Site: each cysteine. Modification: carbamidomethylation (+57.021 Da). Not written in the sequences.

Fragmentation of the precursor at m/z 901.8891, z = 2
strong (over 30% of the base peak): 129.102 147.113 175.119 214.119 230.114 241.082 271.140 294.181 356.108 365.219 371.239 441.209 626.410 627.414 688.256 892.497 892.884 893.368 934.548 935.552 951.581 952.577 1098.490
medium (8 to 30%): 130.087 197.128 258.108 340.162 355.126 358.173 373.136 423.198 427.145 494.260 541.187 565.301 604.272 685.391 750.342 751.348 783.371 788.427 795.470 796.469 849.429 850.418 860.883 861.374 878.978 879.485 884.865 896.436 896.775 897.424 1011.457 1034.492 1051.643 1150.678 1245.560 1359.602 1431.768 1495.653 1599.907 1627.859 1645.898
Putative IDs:
1. QEDANFSNNAM(ox)AEAFK, firm
Modifications: oxidation on M11; Molecular formula: C75H111N21O29S; Theoretical neutral mass: 1801.7577 Da; Intensity explained: 42%; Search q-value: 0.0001; Stretches of unproven order: Q1-E2, A10-M11
Assigned peaks: y1-H2O = 129.102, p-NH3++ = 893.368, y10 = 1098.490, b3-NH3 = 356.108, p-H2O++ = 892.884, b2-NH3 = 241.082, a2 = 230.114, b6-NH3 = 688.256, y2 = 294.181, y3 = 365.219, y1 = 147.113, y5 = 565.301, y4 = 494.260, b2 = 258.108, b5-NH3 = 541.187, y10-CH4SO = 1034.492, b4-NH3 = 427.145, y9 = 1011.457, y11 = 1245.560, b3-H2O = 355.126, b3 = 373.136, y1-NH3 = 130.087, y7 = 783.371, y12 = 1359.602

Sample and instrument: The sample: method: data-dependent acquisition. The digesting enzyme was trypsin. Fragmented using HCD.